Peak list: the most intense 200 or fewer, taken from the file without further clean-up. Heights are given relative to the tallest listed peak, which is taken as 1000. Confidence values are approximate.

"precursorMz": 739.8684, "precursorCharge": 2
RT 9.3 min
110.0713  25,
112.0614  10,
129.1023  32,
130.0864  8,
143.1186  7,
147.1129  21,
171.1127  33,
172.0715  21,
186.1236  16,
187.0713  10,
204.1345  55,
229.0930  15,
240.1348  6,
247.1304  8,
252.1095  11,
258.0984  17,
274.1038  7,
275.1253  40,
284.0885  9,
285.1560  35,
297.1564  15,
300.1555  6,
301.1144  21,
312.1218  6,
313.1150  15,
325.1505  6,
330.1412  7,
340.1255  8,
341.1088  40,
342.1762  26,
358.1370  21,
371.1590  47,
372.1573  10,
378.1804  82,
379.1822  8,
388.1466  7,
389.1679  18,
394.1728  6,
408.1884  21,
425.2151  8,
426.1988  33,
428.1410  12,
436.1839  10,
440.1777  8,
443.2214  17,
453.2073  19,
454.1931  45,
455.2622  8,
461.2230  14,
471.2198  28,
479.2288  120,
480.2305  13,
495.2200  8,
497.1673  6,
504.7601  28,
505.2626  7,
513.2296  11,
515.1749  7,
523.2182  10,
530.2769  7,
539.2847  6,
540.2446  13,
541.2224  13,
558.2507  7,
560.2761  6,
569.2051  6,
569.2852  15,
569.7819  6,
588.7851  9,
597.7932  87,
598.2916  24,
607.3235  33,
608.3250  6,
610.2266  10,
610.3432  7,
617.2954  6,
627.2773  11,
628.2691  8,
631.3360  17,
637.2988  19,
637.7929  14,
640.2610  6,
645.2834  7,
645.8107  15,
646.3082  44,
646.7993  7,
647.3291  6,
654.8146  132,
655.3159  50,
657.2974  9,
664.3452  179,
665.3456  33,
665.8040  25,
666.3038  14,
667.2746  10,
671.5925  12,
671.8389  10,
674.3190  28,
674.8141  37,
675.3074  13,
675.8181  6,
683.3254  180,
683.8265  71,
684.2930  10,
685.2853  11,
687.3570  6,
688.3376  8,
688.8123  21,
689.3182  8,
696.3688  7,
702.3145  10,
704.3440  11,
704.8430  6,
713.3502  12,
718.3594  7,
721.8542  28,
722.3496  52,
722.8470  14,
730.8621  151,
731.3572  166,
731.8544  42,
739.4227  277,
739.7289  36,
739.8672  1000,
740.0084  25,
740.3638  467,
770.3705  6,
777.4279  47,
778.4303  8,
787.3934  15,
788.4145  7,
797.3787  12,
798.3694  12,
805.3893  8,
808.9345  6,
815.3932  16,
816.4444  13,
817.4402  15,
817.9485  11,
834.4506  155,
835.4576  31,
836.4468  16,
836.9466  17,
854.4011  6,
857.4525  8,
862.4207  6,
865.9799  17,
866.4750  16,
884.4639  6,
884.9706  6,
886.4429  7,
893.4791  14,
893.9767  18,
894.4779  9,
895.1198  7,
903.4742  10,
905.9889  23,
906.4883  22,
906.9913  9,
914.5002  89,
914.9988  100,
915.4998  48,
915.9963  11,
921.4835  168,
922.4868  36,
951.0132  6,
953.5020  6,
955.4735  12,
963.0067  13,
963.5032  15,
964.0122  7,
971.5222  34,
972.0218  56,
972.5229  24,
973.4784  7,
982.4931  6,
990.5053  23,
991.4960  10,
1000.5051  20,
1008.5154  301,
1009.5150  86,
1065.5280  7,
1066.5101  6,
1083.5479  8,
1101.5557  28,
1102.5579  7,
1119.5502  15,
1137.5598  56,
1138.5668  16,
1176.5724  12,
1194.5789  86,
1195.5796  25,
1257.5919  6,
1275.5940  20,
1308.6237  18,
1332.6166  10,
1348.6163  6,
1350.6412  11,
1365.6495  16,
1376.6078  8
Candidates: {"LGNGESSGLGKTC[Propionamide]GK": 0.90}
Modifications: propionamide on C13
Chemical formula: C59H103N19O23S
Precursor error: +1.9 ppm
Share of listed intensity explained: 71%
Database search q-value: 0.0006
Protein's organism: Akkermansia muciniphila
What each peak is: 129.1023 [y1-H2O]; 130.0864 [y1-NH3]; 143.1186 [a2]; 147.1129 [y1]; 171.1127 [b2]; 172.0715 [internal-GN]; 186.1236 [y2-H2O]; 187.0713 [internal-GE]; 204.1345 [y2]; 229.0930 [internal-GNG]; 274.1038 [internal-GES]; 285.1560 [b3]; 301.1144 [internal-NGE]; 325.1505 [b4-NH3]; 342.1762 [b4]; 358.1370 [internal-GNGE]; 378.1804 [y3]; 379.1822 [y3 iso1]; 388.1466 [internal-NGES]; 453.2073 [b5-H2O]; 454.1931 [b5-NH3]; 461.2230 [y4-H2O]; 471.2198 [b5]; 479.2288 [y4]; 480.2305 [y4 iso1]; 504.7601 [y10 2+]; 505.2626 [y10 2+ iso1]; 540.2446 [b6-H2O]; 541.2224 [b6-NH3]; 558.2507 [b6]; 560.2761 [y11-H2O 2+]; 569.2852 [y11 2+]; 569.7819 [y11 2+ iso1]; 588.7851 [y12-H2O 2+]; 597.7932 [y12 2+]; 598.2916 [y12 2+ iso1]; 607.3235 [y5]; 608.3250 [y5 iso1]; 627.2773 [b7-H2O]; 645.2834 [b7]; 645.8107 [y13-H2O 2+]; 654.8146 [y13 2+]; 655.3159 [y13 2+ iso1]; 664.3452 [y6]; 665.3456 [y6 iso1]; 674.3190 [y14-H2O 2+]; 674.8141 [y14-NH3 2+]; 683.3254 [y14 2+]; 683.8265 [y14 2+ iso1]; 684.2930 [b8-H2O]; 685.2853 [b8-NH3]; 730.8621 [precursor-H2O 2+]; 731.3572 [precursor-NH3 2+]; 731.8544 [precursor-NH3 2+ iso1]; 739.8672 [precursor 2+]; 740.3638 [precursor 2+ iso1]; 777.4279 [y7]; 778.4303 [y7 iso1]; 787.3934 [a9]; 797.3787 [b9-H2O]; 798.3694 [b9-NH3]; 815.3932 [b9]; 816.4444 [y8-H2O]; 834.4506 [y8]; 835.4576 [y8 iso1]; 854.4011 [b10-H2O]; 903.4742 [y9-H2O]; 921.4835 [y9]; 922.4868 [y9 iso1]; 982.4931 [b11-H2O]; 990.5053 [y10-H2O]; 991.4960 [y10-NH3]; 1000.5051 [b11]; 1008.5154 [y10]; 1009.5150 [y10 iso1]; 1083.5479 [b12-H2O]; 1101.5557 [b12]; 1102.5579 [b12 iso1]; 1119.5502 [y11-H2O]; 1137.5598 [y11]; 1138.5668 [y11 iso1]; 1176.5724 [y12-H2O]; 1194.5789 [y12]; 1195.5796 [y12 iso1]; 1257.5919 [b13-H2O]; 1275.5940 [b13]; 1308.6237 [y13]; 1332.6166 [b14]; 1348.6163 [y14-NH3]; 1365.6495 [y14]

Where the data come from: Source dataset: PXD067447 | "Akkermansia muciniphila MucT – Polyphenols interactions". The sample comes from Akkermansia muciniphila ATCC BAA-835. Sample conditions: strain: MucT (ATCC BAA-835); material: cells; medium: basal medium; treatment: vehicle control; time: 12 h. The proteins had been digested by trypsin. Spectra were recorded on Orbitrap Exploris 480 using HCD fragmentation.